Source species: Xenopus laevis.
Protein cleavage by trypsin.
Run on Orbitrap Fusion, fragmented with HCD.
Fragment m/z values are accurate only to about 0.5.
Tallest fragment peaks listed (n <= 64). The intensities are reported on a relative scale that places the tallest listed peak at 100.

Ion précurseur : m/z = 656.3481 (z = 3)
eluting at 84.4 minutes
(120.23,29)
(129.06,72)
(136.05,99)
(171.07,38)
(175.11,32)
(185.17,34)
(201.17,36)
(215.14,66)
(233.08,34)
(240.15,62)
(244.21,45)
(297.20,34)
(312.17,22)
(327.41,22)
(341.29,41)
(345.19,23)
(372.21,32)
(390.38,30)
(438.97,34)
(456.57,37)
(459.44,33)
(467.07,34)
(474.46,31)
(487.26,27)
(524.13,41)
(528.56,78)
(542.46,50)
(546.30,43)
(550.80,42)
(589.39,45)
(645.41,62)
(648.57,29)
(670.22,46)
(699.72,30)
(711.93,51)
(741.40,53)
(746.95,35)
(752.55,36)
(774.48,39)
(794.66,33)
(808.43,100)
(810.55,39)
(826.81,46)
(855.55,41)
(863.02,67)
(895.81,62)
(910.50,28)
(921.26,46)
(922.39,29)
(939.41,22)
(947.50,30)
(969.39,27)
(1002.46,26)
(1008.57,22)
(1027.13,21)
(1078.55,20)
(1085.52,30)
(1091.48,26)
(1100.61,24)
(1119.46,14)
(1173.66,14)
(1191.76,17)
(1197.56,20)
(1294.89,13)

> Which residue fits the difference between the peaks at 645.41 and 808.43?
Gap of 163.02 observed, consistent with residue mass 163.06 for tyrosine (Y).

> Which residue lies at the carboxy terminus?
Residue: arginine (R).

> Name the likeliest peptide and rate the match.
GSLTPTFATAVLYVQNER (very high)

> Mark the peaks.
- 120.23: imm(F)
- 136.05: imm(Y)
- 175.11: y(1)
- 438.97: b(9) 2+
- 474.46: b(10) 2+
- 524.13: b(11) 2+
- 546.30: y(4)
- 645.41: y(5)
- 808.43: y(6)
- 855.55: y(15) 2+
- 921.26: y(7)
- 922.39: y(7) iso1
- 947.50: b(10)
- 1002.46: y(8)-H2O
- 1091.48: y(9)

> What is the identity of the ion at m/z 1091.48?
The peak at m/z 1091.48 is y(9): the last 9 residues (AVLYVQNER), charge 1+.

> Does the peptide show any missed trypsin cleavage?
Count: 0.